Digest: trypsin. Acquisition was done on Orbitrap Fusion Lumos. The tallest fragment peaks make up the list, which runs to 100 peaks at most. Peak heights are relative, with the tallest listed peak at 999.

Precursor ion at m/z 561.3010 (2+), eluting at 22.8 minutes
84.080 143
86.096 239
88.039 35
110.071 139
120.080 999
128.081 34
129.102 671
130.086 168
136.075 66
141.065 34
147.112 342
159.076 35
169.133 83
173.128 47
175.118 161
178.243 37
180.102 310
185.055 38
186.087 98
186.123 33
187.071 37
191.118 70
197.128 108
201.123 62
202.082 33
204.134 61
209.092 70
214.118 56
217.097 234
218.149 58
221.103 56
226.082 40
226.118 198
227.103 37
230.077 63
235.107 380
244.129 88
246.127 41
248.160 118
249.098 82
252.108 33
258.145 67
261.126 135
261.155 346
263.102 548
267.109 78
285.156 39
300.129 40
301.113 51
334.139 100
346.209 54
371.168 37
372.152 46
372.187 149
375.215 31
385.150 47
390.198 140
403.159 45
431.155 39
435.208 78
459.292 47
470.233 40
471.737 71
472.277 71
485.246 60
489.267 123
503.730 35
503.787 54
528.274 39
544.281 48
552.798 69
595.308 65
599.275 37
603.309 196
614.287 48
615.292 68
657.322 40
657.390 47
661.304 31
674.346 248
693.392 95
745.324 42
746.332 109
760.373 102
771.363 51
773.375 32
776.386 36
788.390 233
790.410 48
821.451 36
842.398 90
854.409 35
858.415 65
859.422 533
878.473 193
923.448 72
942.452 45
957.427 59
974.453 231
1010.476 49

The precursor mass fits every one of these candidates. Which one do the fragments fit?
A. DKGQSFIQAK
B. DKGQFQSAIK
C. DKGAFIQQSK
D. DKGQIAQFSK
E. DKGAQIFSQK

DKGQSFIQAK, candidate A. Count of matched b and y ions: 10 for A, 6 for B, 6 for C, 6 for D and 6 for E.

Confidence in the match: firm, 99%
Fragment matches:
84.08,imm(K-NH3)
86.10,imm(L/I)
88.04,a1+
120.08,imm(F)
129.10,y1-H2O+
130.09,y1-NH3+
147.11,y1+
201.12,y2-NH3+
218.15,y2+
226.12,b2-H2O+
227.10,b2-NH3+
244.13,b2+
346.21,y3+
459.29,y4+
503.79,y9++
693.39,y6+
776.39,b7+
821.45,y7+
878.47,y8+